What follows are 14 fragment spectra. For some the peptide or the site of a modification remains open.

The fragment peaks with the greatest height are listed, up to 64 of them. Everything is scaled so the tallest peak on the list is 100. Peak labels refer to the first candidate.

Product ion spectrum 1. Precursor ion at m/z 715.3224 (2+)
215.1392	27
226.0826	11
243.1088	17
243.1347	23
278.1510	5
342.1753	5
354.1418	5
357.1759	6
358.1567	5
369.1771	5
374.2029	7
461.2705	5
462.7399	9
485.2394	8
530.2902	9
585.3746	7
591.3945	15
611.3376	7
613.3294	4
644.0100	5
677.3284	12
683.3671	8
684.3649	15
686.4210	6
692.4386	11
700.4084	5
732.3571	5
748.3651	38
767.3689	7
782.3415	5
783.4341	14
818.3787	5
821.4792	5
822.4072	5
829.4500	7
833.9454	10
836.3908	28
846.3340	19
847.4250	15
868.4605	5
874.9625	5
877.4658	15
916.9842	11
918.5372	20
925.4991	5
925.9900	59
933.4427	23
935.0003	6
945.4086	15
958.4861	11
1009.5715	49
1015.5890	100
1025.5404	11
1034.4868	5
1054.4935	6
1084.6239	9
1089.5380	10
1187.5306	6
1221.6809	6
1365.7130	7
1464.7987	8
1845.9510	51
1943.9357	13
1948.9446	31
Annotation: y3 (461.2705), y6 (846.3340), y7 (945.4086), y9 (1187.5306), b2 (243.1347), b3 (357.1759), b4 (485.2394), y4-H3PO4 (530.2902), y5-H3PO4 (677.3284), y6-H3PO4 (748.3651), y6-CH4SO (782.3415), y7-H3PO4 (847.4250), y9-H3PO4 (1089.5380), a2 (215.1392), int NQV (342.1753)
Putative IDs:
  IENQVAM(ox)S(ph)FYK(+4) (confidence 0.99)
Modified residues: oxidation on M7, phosphorylation on S8 and a SILAC label on K11 | Error: +0.3 ppm | Protein: Mis18-binding protein 1 (MIS18BP1, Q6P0N0) | Location: 754-764

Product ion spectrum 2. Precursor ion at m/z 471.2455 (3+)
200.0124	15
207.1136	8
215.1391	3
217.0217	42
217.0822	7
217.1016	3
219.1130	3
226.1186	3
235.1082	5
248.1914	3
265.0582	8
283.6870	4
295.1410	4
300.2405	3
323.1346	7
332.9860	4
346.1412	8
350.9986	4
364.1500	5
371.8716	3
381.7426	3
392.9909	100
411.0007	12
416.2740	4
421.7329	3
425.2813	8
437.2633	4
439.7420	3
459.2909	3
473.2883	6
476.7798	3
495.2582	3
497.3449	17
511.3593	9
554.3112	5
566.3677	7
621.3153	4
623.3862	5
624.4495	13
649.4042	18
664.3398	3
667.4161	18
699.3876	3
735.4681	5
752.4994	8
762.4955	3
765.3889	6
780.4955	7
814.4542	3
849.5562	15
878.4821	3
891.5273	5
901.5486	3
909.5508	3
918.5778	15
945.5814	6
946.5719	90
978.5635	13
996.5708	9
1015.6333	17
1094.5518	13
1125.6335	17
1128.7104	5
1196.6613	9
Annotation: y4 (497.3449), y5 (664.3398), y6 (765.3889), y7 (878.4821), y7++ (439.7420), y9 (1094.5518), y10++ (621.3153), y5-H3PO4 (566.3677), y5-H3PO4++ (283.6870), y6-H3PO4 (667.4161), y7-H3PO4 (780.4955), y8-H3PO4 (909.5508), y8-H2O++ (495.2582), y9-H3PO4 (996.5708)
Putative IDs:
  VAFSEITS(ph)PSK(+4)R(+6) (confidence 0.98)
Modified residues: phosphorylation on S8, a SILAC label on K11 and a heavy SILAC label on R12 | Error: -0.5 ppm | Protein: Origin recognition complex subunit 1 (ORC1, Q13415) | Location: 266-277

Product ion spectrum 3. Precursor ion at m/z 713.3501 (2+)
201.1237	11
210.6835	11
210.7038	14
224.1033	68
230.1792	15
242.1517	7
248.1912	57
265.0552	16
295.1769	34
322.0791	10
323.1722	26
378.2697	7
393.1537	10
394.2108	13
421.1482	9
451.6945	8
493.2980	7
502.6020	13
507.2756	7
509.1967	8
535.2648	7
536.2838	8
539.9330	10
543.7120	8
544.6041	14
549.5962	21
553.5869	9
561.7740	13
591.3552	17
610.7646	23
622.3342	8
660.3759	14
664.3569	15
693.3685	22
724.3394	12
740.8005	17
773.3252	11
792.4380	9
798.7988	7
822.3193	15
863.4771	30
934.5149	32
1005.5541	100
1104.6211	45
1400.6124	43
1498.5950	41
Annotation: y4 (378.2697), y5 (493.2980), y6 (622.3342), y7 (693.3685), y8 (792.4380), y9 (863.4771), y10 (934.5149), y11 (1005.5541), y12 (1104.6211), b2 (265.0552), b3 (322.0791), b4 (421.1482), b3-H3PO4 (224.1033), b4-H3PO4 (323.1722), b5-H3PO4 (394.2108), b7-H3PO4 (536.2838), a4 (393.1537), precursor-H3PO4++ (664.3569), int VAA (242.1517)
Putative IDs:
  S(ph)PGVAAAVAEDGGLK(+4) (confidence 0.99)
Modified residues: phosphorylation on S1 and a SILAC label on K15 | Error: +0.4 ppm | Protein: DCN1-like protein 5 (DCUN1D5, Q9BTE7) | Location: 9-23

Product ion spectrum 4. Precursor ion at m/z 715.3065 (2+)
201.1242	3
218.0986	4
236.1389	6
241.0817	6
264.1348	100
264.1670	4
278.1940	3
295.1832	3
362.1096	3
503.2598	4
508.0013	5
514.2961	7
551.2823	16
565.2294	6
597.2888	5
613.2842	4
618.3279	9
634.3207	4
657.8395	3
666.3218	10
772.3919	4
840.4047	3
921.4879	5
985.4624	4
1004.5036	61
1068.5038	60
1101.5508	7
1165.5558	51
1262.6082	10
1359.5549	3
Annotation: y2 (295.1832), y5 (613.2842), y7 (840.4047), y9 (1068.5038), y10 (1165.5558), y11 (1262.6082), b3 (362.1096), y9-CH4SO (1004.5036), y10-CH4SO (1101.5508), b3-H3PO4 (264.1348), precursor-H3PO4++ (666.3218)
Putative IDs:
  S(ph)PPPMNLGM(ox)NNR(+6) (confidence 0.90)
  S(ph)PPPM(ox)NLGMNNR(+6) (confidence 0.05)
Positional isomers that this scan does not fully resolve.
Modified residues: phosphorylation on S1, oxidation on M9 and a heavy SILAC label on R12 | Error: -0.1 ppm | Protein: Myocyte-specific enhancer factor 2C (MEF2C, Q06413) | Location: 240-251

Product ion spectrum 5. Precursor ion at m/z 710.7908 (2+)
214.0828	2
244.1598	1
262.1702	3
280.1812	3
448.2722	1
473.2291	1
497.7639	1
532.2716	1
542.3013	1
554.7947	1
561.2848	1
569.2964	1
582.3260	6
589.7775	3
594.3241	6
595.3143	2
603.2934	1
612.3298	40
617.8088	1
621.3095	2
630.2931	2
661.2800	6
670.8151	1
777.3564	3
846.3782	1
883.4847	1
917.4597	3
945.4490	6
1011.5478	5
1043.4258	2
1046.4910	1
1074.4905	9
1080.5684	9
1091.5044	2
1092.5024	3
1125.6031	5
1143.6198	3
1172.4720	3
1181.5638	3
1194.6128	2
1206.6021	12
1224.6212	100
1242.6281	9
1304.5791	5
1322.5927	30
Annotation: y2 (280.1812), y5 (661.2800), y2-H2O (262.1702), y4-H3PO4 (448.2722), y8-H3PO4 (883.4847), y9-H3PO4 (1011.5478), y9-H2O (1091.5044), y9-NH3 (1092.5024), y10-H3PO4++ (589.7775), b3-H3PO4 (214.0828), b6-H3PO4 (561.2848), b8-H3PO4 (777.3564), b10-H3PO4 (1043.4258), b11-H3PO4 (1172.4720)
Putative IDs:
  SGS(ph)QGR(+6)TDS(ph)VEK(+4) (confidence 0.80)
  S(ph)GSQGR(+6)TDS(ph)VEK(+4) (confidence 0.10)
Positional isomers that this scan does not fully resolve.
Protein: Pre-mRNA-splicing factor 38B (PRPF38B, Q5VTL8) | Location: 473-484

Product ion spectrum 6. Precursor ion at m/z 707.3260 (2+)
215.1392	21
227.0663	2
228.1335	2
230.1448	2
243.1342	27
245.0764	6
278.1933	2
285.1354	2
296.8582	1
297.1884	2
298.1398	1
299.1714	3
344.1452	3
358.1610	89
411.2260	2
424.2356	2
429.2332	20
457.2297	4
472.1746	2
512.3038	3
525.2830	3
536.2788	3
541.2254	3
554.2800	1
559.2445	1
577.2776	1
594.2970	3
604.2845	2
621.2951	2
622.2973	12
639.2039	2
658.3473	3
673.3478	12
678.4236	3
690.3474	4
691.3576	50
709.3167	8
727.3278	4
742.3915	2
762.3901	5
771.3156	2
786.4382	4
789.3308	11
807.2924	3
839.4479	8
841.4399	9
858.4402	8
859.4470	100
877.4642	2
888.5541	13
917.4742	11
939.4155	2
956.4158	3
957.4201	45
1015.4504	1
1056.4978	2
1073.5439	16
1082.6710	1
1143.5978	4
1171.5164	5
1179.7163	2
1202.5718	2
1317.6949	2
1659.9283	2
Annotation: y4 (424.2356), y5 (525.2830), y7 (789.3308), y9 (957.4201), y10 (1056.4978), y11 (1171.5164), b2 (243.1342), b3 (358.1610), b4 (457.2297), b5 (554.2800), y6-H3PO4 (594.2970), y7-H3PO4 (691.3576), y7-H2O (771.3156), y8-H3PO4 (762.3901), y9-H3PO4 (859.4470), y9-H2O (939.4155), y11-H3PO4 (1073.5439), y12-H3PO4 (1202.5718), b5-H2O (536.2788), a2 (215.1392), a4 (429.2332), precursor-H3PO4++ (658.3473), int ED-H2O (227.0663), int ED (245.0764), int EDV (344.1452), int PS(ph)TSAD (639.2039)
Putative IDs:
  IEDVPAPS(ph)TSADK(+4) (confidence 0.90)
  IEDVPAPST(ph)SADK(+4) (confidence 0.05)
Positional isomers that this scan does not fully resolve.
Modified residues: phosphorylation on S8 and a SILAC label on K13 | Error: +0.0 ppm | Protein: Nuclear autoantigenic sperm protein (NASP, P49321) | Location: 21-33

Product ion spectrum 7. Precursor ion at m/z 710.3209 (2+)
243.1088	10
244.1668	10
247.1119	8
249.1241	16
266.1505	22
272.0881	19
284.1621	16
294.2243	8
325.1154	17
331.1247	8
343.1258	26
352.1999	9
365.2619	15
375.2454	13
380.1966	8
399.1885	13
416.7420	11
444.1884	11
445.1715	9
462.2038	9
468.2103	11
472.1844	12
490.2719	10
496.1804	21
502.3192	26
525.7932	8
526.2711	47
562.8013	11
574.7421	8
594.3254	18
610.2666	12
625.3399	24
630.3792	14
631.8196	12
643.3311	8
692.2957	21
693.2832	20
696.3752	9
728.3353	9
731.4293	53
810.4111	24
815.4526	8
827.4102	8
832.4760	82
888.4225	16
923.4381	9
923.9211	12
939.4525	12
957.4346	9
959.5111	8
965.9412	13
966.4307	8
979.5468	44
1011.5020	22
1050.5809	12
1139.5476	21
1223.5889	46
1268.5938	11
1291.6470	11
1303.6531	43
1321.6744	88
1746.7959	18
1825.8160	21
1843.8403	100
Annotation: y2 (294.2243), y3 (365.2619), y4 (502.3192), y5 (630.3792), y6 (731.4293), y7 (832.4760), y7++ (416.7420), y8 (979.5468), y8++ (490.2719), y9 (1050.5809), y9++ (525.7932), y7-NH3 (815.4526), b3-H3PO4 (272.0881), b4-H3PO4 (343.1258), b7-H3PO4 (692.2957)
Putative IDs:
  SS(ph)DAFTTQHALR(+6) (confidence 0.50)
  S(ph)SDAFTTQHALR(+6) (confidence 0.45)
Positional isomers that this scan does not fully resolve.
Protein: Chromosome-associated kinesin KIF4A (KIF4A, O95239) | Location: 507-518

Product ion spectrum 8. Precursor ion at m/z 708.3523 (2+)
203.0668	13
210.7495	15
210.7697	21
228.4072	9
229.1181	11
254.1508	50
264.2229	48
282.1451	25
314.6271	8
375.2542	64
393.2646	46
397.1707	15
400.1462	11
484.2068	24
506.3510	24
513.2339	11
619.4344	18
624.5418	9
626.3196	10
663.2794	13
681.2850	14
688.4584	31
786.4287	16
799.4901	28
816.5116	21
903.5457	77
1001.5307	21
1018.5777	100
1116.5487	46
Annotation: y2 (264.2229), y3 (393.2646), y4 (506.3510), y5 (619.4344), y6 (786.4287), y8 (1001.5307), y9 (1116.5487), y3-H2O (375.2542), y6-H3PO4 (688.4584), y7-H3PO4 (816.5116), y8-H3PO4 (903.5457), y9-H3PO4 (1018.5777), b3-H2O (282.1451), b4-H2O (397.1707), b5-H2O (484.2068), int DS (203.0668), int ID (229.1181)
Putative IDs:
  EGIDSQS(ph)LIELK(+4) (confidence 0.99)
Modified residues: phosphorylation on S7 and a SILAC label on K12 | Error: +0.4 ppm | Protein: Centrosomal protein of 120 kDa (CEP120, Q8N960) | Location: 341-352

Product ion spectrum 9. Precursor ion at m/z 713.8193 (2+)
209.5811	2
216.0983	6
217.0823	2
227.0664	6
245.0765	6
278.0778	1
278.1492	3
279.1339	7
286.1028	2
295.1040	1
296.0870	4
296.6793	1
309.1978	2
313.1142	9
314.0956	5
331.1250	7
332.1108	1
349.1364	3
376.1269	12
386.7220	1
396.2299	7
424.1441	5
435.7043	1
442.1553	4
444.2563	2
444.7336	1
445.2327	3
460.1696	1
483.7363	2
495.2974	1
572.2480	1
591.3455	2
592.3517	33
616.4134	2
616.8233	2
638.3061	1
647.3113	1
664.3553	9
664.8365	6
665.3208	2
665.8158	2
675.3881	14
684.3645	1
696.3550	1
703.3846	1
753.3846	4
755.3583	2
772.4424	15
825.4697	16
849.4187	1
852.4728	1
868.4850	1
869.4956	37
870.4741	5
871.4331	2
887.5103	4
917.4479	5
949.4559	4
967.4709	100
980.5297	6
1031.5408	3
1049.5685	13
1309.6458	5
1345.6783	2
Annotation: y2 (309.1978), y3 (396.2299), y4 (495.2974), y5 (592.3517), y8 (967.4709), b2 (245.0765), b3 (332.1108), b4 (460.1696), y6-H3PO4 (675.3881), y6-H2O (755.3583), y7-H3PO4 (772.4424), y7-H3PO4++ (386.7220), y8-H3PO4 (869.4956), y8-H2O (949.4559), b2-H2O (227.0664), b3-H2O (314.0956), b4-H2O (442.1553), a2 (217.0823), precursor-H3PO4++ (664.8365), int SQ (216.0983), int DSQ-H2O (313.1142), int DSQ (331.1250), int PPT(ph) (376.1269), int PPT(ph)PV (572.2480)
Putative IDs:
  EDSQPPT(ph)PVSQR(+6) (confidence 0.99)
Modified residues: phosphorylation on T7 and a heavy SILAC label on R12 | Error: +0.5 ppm | Protein: Zinc finger protein ubi-d4 (DPF2, Q92785) | Location: 242-253

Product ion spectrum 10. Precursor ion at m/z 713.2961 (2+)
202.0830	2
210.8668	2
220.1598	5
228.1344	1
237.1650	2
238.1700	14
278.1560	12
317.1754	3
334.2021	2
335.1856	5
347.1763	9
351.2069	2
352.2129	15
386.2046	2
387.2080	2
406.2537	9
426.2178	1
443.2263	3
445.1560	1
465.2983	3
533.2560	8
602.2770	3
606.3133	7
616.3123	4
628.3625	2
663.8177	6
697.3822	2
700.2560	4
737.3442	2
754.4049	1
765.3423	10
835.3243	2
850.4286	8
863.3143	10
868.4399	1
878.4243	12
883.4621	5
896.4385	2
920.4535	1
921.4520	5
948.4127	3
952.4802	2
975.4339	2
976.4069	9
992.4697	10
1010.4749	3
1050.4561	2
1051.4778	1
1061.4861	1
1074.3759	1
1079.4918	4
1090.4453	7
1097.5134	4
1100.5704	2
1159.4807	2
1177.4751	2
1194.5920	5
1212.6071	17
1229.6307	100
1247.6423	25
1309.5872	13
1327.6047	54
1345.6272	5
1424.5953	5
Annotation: y2 (238.1700), y3 (352.2129), y4 (465.2983), y5 (628.3625), b2 (278.1560), b3 (445.1560), b7 (1074.3759), y2-H2O (220.1598), y3-H2O (334.2021), y3-NH3 (335.1856), y6-H3PO4 (697.3822), y7-H3PO4 (883.4621), y8-H3PO4 (1050.4561), b3-H3PO4 (347.1763), b4-H3PO4 (533.2560), b5-H3PO4 (700.2560), b6-H3PO4 (863.3143), b7-H3PO4 (976.4069), b8-H3PO4 (1090.4453), b9-H3PO4 (1177.4751)
Putative IDs:
  R(+6)DS(ph)WS(ph)YINSK(+4) (confidence 0.99)
Modified residues: a heavy SILAC label on R1, phosphorylation on S3, phosphorylation on S5 and a SILAC label on K10 | Error: +0.3 ppm | Protein: Integrin alpha-4 (ITGA4, P13612) | Location: 1019-1028

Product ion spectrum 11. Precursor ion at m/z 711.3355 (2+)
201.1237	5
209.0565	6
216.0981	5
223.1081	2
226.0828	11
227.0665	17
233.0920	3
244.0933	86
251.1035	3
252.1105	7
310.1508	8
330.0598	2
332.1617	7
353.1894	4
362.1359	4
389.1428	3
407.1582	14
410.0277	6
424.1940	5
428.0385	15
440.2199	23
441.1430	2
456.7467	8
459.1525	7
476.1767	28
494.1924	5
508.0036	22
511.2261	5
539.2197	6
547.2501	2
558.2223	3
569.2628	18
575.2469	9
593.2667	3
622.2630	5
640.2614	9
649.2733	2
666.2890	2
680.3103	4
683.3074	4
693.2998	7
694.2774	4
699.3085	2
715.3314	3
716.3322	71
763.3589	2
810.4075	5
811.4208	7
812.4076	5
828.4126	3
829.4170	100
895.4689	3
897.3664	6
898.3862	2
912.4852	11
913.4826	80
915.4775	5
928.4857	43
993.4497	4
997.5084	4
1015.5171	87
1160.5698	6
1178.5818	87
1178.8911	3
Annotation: y3 (353.1894), y4 (440.2199), y5 (569.2628), y6 (716.3322), y7 (829.4170), y8 (928.4857), y9 (1015.5171), y10 (1178.5818), b2 (244.0933), b3 (407.1582), b4 (494.1924), y6-NH3 (699.3085), y9-H2O (997.5084), y10-H2O (1160.5698), b2-H2O (226.0828), b2-NH3 (227.0665), b3-H2O (389.1428), b4-H2O (476.1767), b5-H2O (575.2469), a2 (216.0981), int YS-CO (223.1081), int YS-H2O (233.0920), int YS (251.1035)
Putative IDs:
  DQYSVIFESGDR(+6) (confidence 0.99)
Modified residues: a heavy SILAC label on R12 | Error: -0.1 ppm | Protein: Eukaryotic translation initiation factor 3 subunit B (EIF3B, P55884) | Location: 304-315

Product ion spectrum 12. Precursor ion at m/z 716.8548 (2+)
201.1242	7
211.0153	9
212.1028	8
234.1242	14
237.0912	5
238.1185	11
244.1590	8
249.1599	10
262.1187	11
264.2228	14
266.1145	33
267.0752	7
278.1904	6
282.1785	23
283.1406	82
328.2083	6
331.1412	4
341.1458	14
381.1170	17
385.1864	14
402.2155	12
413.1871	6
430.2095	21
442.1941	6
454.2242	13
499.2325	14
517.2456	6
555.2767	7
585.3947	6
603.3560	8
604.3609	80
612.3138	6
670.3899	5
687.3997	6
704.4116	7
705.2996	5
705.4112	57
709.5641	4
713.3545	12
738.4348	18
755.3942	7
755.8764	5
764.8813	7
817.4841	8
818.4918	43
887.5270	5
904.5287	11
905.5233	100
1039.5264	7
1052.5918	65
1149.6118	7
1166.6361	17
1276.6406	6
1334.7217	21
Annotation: y2 (264.2228), y5 (604.3609), y6 (705.4112), y7 (818.4918), y8 (905.5233), y9 (1052.5918), y10 (1166.6361), b2 (267.0752), b3 (381.1170), y6-H2O (687.3997), y10-NH3 (1149.6118), b3-H3PO4 (283.1406), b4-H3PO4 (430.2095), b5-H3PO4 (517.2456), int SL (201.1242), int PN (212.1028), int NF-CO (234.1242), int NF (262.1187), int PNE (341.1458), int TPNE (442.1941), int PNEI (454.2242)
Putative IDs:
  S(ph)VNFSLTPNEIK(+4) (confidence 0.99)
Modified residues: phosphorylation on S1 and a SILAC label on K12 | Error: +0.1 ppm | Protein: Microtubule-associated protein 1B (MAP1B, P46821) | Location: 1276-1287

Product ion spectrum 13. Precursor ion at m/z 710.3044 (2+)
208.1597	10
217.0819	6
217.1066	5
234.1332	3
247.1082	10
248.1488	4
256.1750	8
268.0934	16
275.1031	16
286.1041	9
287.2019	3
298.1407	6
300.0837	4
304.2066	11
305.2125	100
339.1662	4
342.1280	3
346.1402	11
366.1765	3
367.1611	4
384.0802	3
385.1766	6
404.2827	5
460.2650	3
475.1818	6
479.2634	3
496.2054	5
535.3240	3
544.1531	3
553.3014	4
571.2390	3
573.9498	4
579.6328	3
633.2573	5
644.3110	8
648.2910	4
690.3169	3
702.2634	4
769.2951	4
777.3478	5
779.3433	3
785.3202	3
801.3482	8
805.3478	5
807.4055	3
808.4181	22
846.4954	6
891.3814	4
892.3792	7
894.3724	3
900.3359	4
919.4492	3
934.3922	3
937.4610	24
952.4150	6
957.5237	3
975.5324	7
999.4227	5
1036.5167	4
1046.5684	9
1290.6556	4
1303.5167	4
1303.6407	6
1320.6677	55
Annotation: y2 (208.1597), y3 (305.2125), y4 (404.2827), y5 (535.3240), y8 (808.4181), y9 (937.4610), b2 (217.0819), b3 (384.0802), y3-H2O (287.2019), y9-H2O (919.4492), b3-H3PO4 (286.1041), b4-H3PO4 (385.1766), b6-H3PO4 (571.2390)
Putative IDs:
  DTS(ph)VEGSEMVPGK(+4) (confidence 0.90)
  DT(ph)SVEGSEMVPGK(+4) (confidence 0.05)
Positional isomers that this scan does not fully resolve.
Modified residues: phosphorylation on S3 and a SILAC label on K13 | Error: +0.3 ppm | Protein: Regulator of chromosome condensation (RCC1, P18754) | Location: 102-114

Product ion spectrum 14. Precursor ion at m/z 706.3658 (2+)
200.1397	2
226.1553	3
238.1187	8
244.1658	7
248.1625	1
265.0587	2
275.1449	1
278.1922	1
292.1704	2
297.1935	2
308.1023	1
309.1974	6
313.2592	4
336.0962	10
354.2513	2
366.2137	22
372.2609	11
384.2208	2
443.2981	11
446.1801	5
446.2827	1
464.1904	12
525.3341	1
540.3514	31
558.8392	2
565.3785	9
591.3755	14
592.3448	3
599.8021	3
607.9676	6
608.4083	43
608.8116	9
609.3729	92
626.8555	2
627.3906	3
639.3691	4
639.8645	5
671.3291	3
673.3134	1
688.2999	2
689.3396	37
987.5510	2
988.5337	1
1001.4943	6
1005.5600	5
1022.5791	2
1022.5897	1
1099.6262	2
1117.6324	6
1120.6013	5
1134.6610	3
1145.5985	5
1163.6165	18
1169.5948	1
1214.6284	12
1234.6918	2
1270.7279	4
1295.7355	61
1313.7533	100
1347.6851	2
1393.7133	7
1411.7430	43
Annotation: y2 (313.2592), y4 (525.3341), y8 (1120.6013), b2 (292.1704), y8-H3PO4 (1022.5791), b2-NH3 (275.1449), b8-H3PO4 (1001.4943), b9-H3PO4 (1163.6165)
Putative IDs:
  ER(+6)S(ph)HER(+6)PDR(+6)K(+4) (confidence 0.90)
Modified residues: a heavy SILAC label on R2, phosphorylation on S3, a heavy SILAC label on R6, a heavy SILAC label on R9 and a SILAC label on K10 | Error: +0.4 ppm | Protein: PHD and RING finger domain-containing protein 1 (PHRF1, Q9P1Y6) | Location: 1140-1149

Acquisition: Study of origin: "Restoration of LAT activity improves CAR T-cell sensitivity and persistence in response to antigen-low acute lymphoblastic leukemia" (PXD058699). Species of origin: Homo sapiens. Proteolysis was carried out with trypsin. The spectra were recorded on Q Exactive HF-X. Where isotope peaks gave a fragment's charge, it was converted to its singly charged m/z.